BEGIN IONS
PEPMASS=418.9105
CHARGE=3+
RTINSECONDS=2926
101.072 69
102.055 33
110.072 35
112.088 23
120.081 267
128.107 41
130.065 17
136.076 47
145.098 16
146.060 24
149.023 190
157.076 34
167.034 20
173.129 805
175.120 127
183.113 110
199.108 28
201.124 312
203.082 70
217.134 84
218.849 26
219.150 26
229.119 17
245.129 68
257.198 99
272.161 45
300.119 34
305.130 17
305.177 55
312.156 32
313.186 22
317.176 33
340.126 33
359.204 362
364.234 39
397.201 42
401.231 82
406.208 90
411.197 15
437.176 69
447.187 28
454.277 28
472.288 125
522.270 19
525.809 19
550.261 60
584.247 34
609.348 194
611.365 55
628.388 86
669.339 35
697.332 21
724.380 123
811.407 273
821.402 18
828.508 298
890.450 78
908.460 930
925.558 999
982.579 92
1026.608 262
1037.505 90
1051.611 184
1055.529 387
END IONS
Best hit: EVTPTVPRISR
Assignment confidence: 95%
Modifications: none
Precursor error: +0.4 ppm
Bond coverage: 6 of 10
Source protein: Hyccin 2 (HYCC2, Q8IXS8)
Protein positions: 304-314
Species: Homo sapiens
Precursor neutral mass: 1253.710 Da
Order not shown by the fragments: E1-V2, P7-S10
Annotation: 102.06 = a(1); 112.09 = immonium R-NH3; 175.12 = y(1); 201.12 = a(2); 229.12 = b(2); 312.16 = b(3)-H2O; 364.23 = y(6)++; 454.28 = y(8)-H2O++; 611.37 = y(5)-NH3; 628.39 = y(5); 828.51 = y(7); 925.56 = y(8); 1026.61 = y(9)
Another precursor seems to contribute: TVFPSDHIPSR [z=3] - 359.20 = y(3); 472.29 = y(4); 609.35 = y(5); 724.38 = y(6); 811.41 = y(7); 908.46 = y(8); 1055.53 = y(9)

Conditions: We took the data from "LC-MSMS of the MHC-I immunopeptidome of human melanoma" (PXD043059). The biological material was derived from Homo sapiens. Recorded for this sample: extract: MHC class I immunoprecipitated peptides. Prep note: protease digestion skipped. Spectrometer: orbitrap.